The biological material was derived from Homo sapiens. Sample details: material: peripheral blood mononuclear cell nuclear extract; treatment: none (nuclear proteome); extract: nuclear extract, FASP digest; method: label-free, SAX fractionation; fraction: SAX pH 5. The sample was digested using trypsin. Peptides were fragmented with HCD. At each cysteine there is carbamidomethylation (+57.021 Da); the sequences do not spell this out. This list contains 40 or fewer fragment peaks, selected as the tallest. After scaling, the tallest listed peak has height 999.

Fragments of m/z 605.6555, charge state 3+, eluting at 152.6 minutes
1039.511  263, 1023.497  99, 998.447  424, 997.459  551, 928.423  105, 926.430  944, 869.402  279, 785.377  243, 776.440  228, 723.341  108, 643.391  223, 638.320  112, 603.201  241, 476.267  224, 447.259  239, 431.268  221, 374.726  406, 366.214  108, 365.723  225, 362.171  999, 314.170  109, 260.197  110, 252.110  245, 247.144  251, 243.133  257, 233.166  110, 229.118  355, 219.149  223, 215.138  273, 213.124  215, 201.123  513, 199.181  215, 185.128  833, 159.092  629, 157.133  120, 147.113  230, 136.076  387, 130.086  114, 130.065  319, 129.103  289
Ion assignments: y1-H2O 129.103, y1-NH3 130.086, y1 147.113, b2 252.110, y2 260.197, int LLGF 431.268, y4 476.267, b7 776.440, y7 869.402, y8 926.430, y9 1039.511
Sequence: NHKPSVLLGFDMSELK [90%]
Formula: C81H131N21O24S
Calculated monoisotopic mass: 1813.9397 Da
Precursor mass error: +2.8 ppm
Matched intensity: 26%
Bond coverage: 7 of 15
Source protein: Activity-dependent neuroprotector homeobox protein 2 (ADNP2, Q6IQ32)
Species: Homo sapiens
Neutral mass: 1813.945 Da
Order not fixed by the main ion series: N1-H2, K3-L7, F10-M12, S13-E14